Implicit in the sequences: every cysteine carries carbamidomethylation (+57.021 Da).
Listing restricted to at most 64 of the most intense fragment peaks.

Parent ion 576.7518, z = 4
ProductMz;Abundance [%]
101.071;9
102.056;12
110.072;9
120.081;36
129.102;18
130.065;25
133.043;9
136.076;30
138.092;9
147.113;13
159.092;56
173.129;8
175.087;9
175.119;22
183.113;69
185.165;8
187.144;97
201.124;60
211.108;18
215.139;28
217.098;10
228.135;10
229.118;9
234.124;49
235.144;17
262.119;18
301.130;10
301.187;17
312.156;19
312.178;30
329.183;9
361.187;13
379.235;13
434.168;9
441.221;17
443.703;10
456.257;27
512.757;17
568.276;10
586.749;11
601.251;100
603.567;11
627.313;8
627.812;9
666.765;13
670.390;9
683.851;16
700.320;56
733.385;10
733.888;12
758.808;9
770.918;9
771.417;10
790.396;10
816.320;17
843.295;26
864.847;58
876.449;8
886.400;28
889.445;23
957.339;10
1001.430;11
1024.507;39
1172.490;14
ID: EVTINPDTTCGNDWVCEHR as its M+1 isotope
P(correct): 85%
Could also be: none
Mods: only the fixed ones | Formula: C94H143N29O35S2 | Matched intensity: 53% | Bonds covered: 10 of 18 | Neutral mass: 2302.978 Da (M+1 peak)
Assigned peaks: 102.056 is a1, 110.072 is immonium H, 133.043 is immonium C(cam), 159.092 is immonium W, 175.119 is y1, 187.144 is internal TI-CO, 201.124 is a2, 211.108 is b2-H2O, 215.139 is internal TI, 228.135 is internal IN, 229.118 is b2, 301.130 is y4++, 312.156 is b3-H2O, 312.178 is y2, 329.183 is internal TIN, 441.221 is y3, 443.703 is y6++, 586.749 is y9++, 601.251 is y4, 666.765 is y10++, 700.320 is y5, 758.808 is y12-H2O++, 816.320 is y13-H2O++, 864.847 is y14-H2O++, 886.400 is y6, 1001.430 is y7, 1172.490 is y9

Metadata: The analysed material came from Homo sapiens. Sample conditions: material: stimulated saliva; extract: LysC and trypsin digest; method: nano-LC C18 reversed phase, Q Exactive HF, top12 DDA HCD. The protein sample was treated with trypsin for digestion. Fragment ions were generated by HCD.